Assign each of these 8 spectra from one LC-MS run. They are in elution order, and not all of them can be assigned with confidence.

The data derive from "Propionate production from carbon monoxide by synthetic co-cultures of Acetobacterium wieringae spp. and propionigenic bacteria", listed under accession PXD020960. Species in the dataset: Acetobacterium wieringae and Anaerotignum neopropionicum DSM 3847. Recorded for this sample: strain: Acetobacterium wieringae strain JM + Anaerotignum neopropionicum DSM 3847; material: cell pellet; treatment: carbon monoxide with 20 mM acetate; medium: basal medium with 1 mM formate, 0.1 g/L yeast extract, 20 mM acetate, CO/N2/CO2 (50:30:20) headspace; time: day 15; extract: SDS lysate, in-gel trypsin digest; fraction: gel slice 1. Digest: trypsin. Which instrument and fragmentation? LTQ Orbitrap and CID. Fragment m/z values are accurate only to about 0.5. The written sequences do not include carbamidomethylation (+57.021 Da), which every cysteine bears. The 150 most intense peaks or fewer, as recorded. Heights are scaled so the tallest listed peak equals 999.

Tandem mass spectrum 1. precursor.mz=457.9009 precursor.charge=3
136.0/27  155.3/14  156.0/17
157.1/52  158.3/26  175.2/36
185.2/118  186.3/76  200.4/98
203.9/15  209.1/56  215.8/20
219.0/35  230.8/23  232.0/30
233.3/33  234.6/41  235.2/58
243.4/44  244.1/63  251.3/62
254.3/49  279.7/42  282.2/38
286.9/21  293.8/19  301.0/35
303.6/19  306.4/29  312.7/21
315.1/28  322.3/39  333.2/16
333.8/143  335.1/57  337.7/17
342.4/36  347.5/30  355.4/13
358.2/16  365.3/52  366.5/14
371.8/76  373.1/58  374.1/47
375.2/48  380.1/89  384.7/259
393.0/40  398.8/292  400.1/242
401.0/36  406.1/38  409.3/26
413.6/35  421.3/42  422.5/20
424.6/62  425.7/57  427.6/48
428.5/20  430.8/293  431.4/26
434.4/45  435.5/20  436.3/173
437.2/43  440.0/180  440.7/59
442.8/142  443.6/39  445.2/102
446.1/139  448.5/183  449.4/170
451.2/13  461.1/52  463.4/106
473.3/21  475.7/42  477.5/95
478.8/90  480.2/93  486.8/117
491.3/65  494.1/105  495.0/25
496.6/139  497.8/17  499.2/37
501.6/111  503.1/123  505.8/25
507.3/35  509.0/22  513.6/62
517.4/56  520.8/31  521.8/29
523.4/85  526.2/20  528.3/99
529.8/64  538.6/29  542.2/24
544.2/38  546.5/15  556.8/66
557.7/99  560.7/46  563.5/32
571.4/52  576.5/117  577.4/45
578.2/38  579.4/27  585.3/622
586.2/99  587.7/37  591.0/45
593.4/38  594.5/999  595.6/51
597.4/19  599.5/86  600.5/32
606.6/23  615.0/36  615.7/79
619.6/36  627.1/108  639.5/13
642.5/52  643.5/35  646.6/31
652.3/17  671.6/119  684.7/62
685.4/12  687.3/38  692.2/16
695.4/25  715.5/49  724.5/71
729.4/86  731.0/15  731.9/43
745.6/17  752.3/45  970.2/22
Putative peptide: ALEDGGKEATPQR [90%]
Fragment matches: [(594.5, "y11++"), (585.3, "y11-H2O++"), (436.3, "b9++"), (671.6, "b7+"), (185.2, "b2+"), (486.8, "b10++"), (501.6, "y4+"), (599.5, "b12++"), (175.2, "y1+")]

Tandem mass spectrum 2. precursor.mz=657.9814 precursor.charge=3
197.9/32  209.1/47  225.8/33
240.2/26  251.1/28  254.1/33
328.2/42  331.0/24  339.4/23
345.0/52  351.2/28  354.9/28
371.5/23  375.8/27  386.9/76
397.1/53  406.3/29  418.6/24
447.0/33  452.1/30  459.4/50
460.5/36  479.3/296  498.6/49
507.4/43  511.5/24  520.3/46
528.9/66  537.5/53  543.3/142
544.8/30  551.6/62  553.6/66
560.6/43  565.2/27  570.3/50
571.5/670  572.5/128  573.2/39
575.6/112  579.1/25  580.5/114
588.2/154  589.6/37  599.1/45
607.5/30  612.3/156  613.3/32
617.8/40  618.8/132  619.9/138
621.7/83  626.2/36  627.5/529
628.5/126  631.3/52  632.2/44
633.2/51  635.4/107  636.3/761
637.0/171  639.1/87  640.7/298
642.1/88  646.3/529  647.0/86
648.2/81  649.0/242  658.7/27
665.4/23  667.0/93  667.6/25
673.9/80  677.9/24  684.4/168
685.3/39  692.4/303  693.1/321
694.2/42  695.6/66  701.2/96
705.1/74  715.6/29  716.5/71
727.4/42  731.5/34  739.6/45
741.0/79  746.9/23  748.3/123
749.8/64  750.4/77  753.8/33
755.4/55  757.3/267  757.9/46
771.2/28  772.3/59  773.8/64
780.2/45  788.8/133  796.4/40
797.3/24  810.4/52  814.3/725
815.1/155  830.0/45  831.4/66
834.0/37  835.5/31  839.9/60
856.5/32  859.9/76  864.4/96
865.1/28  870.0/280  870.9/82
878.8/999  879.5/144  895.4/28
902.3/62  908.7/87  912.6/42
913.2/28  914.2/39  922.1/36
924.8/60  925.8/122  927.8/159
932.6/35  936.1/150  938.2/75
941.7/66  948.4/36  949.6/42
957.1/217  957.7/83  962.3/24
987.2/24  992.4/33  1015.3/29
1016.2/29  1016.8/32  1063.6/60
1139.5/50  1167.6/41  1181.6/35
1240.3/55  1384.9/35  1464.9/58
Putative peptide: TNENEIEGKPSGPASAQN[Deamidated]K [80%]; or TNENEIEGKPSGPASAQ[Deamidated]NK [15%]
Positional isomers that this scan does not fully resolve.
Fragment matches (first sequence): [(878.8, "y17++"), (636.3, "y13++"), (814.3, "y16++"), (571.5, "y12++"), (627.5, "y13-H2O++"), (693.1, "y14++"), (479.3, "y10++"), (870.0, "y17-H2O++"), (757.3, "y15++"), (588.2, "b5+"), (936.1, "y18++"), (543.3, "y11++ or y16+++"), (619.9, "b12-H2O++"), (701.2, "b6+"), (716.5, "y7+")]

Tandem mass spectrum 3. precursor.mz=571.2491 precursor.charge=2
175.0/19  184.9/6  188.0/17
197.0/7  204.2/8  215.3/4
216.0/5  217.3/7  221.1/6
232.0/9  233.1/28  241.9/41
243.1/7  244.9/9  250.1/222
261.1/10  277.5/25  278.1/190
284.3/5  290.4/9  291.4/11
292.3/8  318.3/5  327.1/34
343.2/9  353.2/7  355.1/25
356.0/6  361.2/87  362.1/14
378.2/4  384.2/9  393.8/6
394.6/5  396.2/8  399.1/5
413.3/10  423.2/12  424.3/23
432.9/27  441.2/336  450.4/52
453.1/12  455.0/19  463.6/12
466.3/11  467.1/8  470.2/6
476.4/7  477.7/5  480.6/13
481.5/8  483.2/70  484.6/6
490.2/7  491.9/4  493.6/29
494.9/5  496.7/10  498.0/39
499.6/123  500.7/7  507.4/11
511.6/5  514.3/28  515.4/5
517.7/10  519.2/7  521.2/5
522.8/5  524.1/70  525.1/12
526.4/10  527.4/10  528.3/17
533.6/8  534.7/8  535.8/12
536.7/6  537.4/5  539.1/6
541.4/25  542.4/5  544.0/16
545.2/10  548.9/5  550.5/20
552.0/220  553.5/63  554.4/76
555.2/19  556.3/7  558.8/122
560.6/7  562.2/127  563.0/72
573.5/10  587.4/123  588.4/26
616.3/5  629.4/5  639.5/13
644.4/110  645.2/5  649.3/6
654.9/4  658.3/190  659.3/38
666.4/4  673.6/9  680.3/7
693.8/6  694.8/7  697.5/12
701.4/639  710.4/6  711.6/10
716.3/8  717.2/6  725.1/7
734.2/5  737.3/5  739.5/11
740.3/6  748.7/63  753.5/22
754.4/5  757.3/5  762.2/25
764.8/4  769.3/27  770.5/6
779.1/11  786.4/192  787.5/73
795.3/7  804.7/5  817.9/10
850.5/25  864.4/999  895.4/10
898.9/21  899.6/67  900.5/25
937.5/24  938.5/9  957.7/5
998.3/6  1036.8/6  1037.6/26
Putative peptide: NYYGAPDADR [99%]
Fragment matches: [(864.4, "y8+"), (701.4, "y7+"), (441.2, "b3+"), (250.1, "a2+"), (278.1, "b2+"), (562.2, "parent-H2O++"), (644.4, "y6+"), (361.2, "y3+"), (514.3, "y9++"), (432.9, "y8++"), (541.4, "a5+"), (424.3, "b3-NH3+"), (362.1, "y3+ isotope"), (645.2, "y6+ isotope")]

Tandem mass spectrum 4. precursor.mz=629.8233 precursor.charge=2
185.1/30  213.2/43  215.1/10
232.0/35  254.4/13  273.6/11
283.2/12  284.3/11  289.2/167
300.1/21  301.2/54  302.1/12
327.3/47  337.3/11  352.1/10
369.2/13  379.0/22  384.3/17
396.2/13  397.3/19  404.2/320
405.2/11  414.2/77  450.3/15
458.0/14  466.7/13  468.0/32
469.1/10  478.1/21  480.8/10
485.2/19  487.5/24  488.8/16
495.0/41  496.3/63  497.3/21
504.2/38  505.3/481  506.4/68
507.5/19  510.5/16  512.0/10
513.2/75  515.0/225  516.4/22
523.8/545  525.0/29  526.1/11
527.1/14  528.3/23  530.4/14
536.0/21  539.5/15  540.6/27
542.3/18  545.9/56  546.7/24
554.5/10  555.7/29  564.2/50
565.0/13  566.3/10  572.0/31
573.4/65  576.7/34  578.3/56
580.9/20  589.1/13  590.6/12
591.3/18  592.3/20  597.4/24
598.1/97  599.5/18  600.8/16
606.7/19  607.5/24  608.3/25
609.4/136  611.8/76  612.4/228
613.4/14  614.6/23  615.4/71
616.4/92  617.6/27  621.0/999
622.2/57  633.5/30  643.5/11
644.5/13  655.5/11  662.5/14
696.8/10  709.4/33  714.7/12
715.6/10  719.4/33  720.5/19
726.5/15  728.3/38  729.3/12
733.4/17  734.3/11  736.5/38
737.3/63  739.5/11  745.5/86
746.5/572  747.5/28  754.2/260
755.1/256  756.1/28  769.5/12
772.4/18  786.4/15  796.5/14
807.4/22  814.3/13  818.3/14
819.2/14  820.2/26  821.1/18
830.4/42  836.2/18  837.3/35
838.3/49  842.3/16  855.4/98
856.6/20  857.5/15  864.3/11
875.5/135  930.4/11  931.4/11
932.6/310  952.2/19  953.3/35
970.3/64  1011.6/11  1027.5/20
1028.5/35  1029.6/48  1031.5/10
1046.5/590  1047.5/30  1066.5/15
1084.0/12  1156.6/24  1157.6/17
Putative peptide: LVNGELQTN[Deamidated]GGR [99%]
Fragment matches: [(621.0, "parent-H2O++"), (1046.5, "y10+"), (746.5, "y7+"), (523.8, "y10++"), (505.3, "y5+"), (404.2, "y4+"), (932.6, "y9+"), (754.2, "b7+"), (515.0, "y10-H2O++"), (289.2, "y3+"), (609.4, "b6-NH3+"), (875.5, "y8+"), (855.4, "b8+"), (616.4, "y6-NH3+"), (513.2, "b5+"), (506.4, "y5+ isotope"), (496.3, "b5-NH3+"), (737.3, "b7-NH3+"), (327.3, "b3+"), (213.2, "b2+"), (736.5, "b7-H2O+"), (1028.5, "y10-H2O+"), (232.0, "y2+"), (185.1, "a2+"), (1047.5, "y10+ isotope"), (747.5, "y7+ isotope"), (617.6, "y6-NH3+ isotope"), (608.3, "b6-H2O+"), (497.3, "b5-NH3+ isotope"), (856.6, "b8+ isotope"), (405.2, "y4+ isotope")]

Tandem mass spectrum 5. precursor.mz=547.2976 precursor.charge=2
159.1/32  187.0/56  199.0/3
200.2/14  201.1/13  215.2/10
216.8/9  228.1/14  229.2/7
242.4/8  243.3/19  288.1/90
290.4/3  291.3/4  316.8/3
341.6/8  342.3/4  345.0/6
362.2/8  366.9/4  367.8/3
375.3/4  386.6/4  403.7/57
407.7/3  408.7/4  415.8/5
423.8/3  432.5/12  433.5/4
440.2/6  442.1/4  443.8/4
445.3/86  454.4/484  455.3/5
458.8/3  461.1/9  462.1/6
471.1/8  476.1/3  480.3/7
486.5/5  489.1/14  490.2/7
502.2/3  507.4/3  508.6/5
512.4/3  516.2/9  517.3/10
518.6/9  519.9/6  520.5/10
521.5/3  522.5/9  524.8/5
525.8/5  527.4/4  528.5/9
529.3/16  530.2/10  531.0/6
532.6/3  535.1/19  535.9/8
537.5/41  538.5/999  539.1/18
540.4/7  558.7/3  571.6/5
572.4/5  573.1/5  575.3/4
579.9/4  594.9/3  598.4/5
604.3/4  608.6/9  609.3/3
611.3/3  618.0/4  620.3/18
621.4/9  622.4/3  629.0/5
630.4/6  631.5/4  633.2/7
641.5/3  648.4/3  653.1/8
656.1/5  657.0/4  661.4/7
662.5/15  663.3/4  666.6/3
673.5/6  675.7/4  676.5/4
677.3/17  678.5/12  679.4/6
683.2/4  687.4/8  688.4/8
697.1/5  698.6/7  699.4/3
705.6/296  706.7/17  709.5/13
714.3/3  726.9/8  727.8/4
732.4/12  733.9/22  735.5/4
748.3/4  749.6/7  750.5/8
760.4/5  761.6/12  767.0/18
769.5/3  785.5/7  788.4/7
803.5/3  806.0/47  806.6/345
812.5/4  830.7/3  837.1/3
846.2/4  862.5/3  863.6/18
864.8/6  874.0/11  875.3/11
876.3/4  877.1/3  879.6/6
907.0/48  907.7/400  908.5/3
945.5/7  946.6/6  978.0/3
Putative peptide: SVTPTFVAGSK [50%]; or anything else [50%]
Fragment matches: [(538.5, "parent-H2O++"), (454.4, "y9++"), (907.7, "y9+"), (806.6, "y8+"), (288.1, "b3+"), (445.3, "y9-H2O++"), (403.7, "y8++"), (187.0, "b2+"), (159.1, "a2+"), (908.5, "y9+ isotope")]

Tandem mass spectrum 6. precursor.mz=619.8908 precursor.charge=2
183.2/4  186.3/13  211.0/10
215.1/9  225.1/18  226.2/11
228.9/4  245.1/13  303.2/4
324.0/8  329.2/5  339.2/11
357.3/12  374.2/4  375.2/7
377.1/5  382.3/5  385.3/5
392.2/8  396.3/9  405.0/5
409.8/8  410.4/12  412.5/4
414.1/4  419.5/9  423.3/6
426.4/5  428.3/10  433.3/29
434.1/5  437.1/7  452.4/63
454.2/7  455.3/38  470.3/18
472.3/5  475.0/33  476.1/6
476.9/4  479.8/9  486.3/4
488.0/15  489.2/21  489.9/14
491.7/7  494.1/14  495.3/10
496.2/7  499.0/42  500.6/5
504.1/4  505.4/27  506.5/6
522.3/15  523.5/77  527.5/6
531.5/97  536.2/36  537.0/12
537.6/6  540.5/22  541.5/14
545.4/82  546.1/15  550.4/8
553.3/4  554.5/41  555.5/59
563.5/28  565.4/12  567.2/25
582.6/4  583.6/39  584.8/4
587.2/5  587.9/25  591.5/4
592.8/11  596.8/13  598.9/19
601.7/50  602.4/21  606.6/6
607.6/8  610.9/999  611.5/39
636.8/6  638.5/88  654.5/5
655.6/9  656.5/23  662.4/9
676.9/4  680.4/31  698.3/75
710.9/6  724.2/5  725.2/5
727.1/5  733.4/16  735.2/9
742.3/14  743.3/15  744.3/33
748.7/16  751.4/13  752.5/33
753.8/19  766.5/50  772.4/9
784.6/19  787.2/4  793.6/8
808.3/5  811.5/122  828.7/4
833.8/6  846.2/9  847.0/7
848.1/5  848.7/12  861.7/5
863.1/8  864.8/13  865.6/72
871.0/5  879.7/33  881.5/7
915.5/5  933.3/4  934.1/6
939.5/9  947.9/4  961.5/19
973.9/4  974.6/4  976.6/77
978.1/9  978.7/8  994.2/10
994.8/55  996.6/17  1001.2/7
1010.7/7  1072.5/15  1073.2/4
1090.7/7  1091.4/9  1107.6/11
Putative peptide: ELGKIDKPILL [99%]
Fragment matches: [(610.9, "parent-H2O++"), (811.5, "y7+"), (638.5, "b6-H2O+"), (545.4, "b10-H2O++"), (523.5, "b5-H2O+"), (976.6, "b9-H2O+"), (555.5, "y10++"), (766.5, "b7-H2O+"), (499.0, "y9++"), (583.6, "y5+"), (455.3, "y4+"), (680.4, "y6-H2O+"), (656.5, "b6+")]

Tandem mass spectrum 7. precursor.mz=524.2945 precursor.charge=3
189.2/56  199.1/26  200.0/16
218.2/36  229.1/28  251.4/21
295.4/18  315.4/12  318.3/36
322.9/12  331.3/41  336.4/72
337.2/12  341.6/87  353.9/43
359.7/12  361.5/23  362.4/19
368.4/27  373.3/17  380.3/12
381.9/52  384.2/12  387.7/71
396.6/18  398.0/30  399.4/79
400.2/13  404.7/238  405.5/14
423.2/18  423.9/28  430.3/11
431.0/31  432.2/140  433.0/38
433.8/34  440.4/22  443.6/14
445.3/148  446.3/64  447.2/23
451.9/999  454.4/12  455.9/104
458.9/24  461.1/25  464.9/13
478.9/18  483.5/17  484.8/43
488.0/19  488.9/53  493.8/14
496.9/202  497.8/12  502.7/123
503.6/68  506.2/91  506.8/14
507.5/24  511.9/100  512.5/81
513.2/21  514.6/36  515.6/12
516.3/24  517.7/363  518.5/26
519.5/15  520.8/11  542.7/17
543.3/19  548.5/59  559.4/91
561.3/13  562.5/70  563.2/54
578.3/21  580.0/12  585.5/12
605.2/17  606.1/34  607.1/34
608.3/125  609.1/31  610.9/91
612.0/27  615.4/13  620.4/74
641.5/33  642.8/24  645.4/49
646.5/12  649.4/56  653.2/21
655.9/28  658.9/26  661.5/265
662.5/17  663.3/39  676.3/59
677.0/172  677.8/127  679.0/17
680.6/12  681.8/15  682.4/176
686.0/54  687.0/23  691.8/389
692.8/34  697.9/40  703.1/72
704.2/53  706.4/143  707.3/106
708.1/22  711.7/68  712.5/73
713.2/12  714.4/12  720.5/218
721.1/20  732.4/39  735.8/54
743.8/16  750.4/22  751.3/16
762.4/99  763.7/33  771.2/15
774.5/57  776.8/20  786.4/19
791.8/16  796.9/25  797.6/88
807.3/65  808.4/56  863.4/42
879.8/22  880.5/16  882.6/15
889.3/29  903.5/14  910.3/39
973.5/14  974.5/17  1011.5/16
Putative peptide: VVHIEALTM[Oxidation]LDLAK via the M+2 peak [90%]
Fragment matches: [(451.9, "y8-H2O++ or y12-H2O+++"), (517.7, "parent-H2O+++"), (706.4, "y6+"), (432.2, "b8++"), (762.4, "b7+"), (506.2, "b9++"), (559.4, "y5+"), (610.9, "b11-H2O++"), (807.3, "y7+"), (649.4, "b6+"), (863.4, "b8+"), (331.3, "y3+"), (218.2, "y2+"), (199.1, "b2+"), (578.3, "b5+")]

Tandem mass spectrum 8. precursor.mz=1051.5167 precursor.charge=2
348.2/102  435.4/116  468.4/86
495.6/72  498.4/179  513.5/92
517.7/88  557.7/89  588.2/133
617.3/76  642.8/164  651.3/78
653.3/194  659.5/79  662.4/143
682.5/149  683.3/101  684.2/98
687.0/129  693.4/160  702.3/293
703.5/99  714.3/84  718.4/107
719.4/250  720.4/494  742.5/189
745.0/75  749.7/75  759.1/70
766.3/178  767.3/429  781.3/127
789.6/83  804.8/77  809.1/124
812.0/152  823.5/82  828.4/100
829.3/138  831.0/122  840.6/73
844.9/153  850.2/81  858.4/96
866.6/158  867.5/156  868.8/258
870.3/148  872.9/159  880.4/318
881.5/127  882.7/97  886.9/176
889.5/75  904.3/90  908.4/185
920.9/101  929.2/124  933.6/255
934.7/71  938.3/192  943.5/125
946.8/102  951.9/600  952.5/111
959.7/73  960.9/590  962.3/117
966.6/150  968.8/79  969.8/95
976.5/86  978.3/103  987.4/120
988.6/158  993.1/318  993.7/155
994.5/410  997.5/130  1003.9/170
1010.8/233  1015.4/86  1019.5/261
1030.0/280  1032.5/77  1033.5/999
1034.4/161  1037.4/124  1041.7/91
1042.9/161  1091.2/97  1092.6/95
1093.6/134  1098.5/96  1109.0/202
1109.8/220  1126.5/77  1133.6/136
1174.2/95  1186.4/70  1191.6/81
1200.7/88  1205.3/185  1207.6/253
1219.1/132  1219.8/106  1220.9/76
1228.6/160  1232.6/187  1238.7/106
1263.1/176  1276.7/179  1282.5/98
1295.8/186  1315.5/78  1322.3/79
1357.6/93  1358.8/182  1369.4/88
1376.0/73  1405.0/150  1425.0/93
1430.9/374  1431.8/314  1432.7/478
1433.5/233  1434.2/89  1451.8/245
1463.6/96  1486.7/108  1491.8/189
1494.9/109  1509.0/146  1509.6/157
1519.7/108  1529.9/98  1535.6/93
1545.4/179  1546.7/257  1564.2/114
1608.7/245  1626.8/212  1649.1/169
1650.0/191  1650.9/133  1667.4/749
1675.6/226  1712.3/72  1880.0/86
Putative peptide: FLSQPFNVAEQFTGTPGVY [40%]; or anything else [60%]
Fragment matches: [(720.4, "b6+"), (702.3, "b6-H2O+"), (933.6, "b8+"), (1626.8, "y15+"), (1491.8, "b13-H2O+"), (1042.9, "parent-H2O++"), (1133.6, "b10+"), (435.4, "y4+"), (348.2, "b3+"), (1529.9, "y14+"), (1098.5, "y10+"), (934.7, "b8+ isotope")]